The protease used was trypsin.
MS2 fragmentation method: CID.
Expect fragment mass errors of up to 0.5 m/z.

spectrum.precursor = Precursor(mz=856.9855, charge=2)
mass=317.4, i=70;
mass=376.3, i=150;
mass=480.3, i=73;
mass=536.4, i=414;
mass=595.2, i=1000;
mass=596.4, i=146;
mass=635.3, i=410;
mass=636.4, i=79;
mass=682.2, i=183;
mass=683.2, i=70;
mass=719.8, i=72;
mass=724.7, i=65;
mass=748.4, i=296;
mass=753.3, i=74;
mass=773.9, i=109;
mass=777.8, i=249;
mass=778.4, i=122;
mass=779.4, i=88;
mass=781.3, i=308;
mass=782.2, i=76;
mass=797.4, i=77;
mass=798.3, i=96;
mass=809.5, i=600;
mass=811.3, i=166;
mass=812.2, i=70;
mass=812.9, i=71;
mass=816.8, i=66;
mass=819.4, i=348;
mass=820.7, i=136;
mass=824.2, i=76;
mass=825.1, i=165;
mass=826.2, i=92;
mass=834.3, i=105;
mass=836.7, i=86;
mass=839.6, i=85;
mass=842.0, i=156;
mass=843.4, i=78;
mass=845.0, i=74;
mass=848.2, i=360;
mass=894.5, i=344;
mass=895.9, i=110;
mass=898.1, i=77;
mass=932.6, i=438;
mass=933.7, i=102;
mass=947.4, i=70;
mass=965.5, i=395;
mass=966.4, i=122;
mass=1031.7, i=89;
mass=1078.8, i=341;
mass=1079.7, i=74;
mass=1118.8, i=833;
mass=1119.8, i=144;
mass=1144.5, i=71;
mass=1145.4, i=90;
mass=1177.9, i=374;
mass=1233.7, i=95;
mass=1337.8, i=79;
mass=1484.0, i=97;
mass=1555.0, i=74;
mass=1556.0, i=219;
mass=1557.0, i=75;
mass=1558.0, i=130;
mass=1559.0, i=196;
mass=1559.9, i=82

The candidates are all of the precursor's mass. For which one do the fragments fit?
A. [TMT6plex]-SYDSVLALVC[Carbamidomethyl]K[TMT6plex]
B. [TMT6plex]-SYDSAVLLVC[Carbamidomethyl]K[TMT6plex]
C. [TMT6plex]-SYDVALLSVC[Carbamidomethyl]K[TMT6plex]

The answer is A, [TMT6plex]-SYDSVLALVC[Carbamidomethyl]K[TMT6plex]. Matched b and y fragment ions: 19 for A, 16 for B and 11 for C.

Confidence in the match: near certain
Ions assigned:
m/z 317.4: b1+
m/z 376.3: y1+
m/z 480.3: b2+
m/z 536.4: y2+
m/z 595.2: b3+
m/z 596.4: b3+ isotope
m/z 635.3: y3+
m/z 636.4: y3+ isotope
m/z 682.2: b4+
m/z 683.2: b4+ isotope
m/z 748.4: y4+
m/z 753.3: a5+
m/z 781.3: b5+
m/z 782.2: b5+ isotope
m/z 819.4: y5+
m/z 848.2: precursor-H2O++
m/z 894.5: b6+
m/z 932.6: y6+
m/z 933.7: y6+ isotope
m/z 947.4: b7-H2O+
m/z 965.5: b7+
m/z 966.4: b7+ isotope
m/z 1031.7: y7+
m/z 1078.8: b8+
m/z 1079.7: b8+ isotope
m/z 1118.8: y8+
m/z 1119.8: y8+ isotope
m/z 1233.7: y9+
m/z 1337.8: b10+